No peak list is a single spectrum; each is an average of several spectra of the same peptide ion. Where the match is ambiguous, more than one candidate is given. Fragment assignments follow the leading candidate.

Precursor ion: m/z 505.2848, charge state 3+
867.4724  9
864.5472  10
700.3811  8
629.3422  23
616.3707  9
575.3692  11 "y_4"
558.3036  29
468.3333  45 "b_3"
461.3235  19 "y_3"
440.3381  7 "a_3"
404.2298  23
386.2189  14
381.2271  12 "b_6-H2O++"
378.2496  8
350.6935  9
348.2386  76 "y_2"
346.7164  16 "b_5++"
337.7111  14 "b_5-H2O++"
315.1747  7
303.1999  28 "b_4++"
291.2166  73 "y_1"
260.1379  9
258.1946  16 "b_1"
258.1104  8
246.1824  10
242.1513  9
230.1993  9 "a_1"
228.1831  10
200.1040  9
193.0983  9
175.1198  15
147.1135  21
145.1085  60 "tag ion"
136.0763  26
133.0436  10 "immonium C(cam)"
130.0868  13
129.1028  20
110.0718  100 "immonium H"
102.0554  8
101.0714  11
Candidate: (itraq4)-LPLHSSC(cam)NIGK(itraq4) - 0.99
Modifications: an iTRAQ 4-plex tag on the N-terminus, carbamidomethylation on C7 and an iTRAQ 4-plex tag on K11; Theoretical neutral mass: 1512.8326 Da; Explained intensity: 60%; Cleavages seen: 8 of 10; Order not fixed by the main ion series: P2-L3, S6-C7

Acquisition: The sample was sourced from Plasmodium falciparum. The technique used to fragment the peptides was HCD.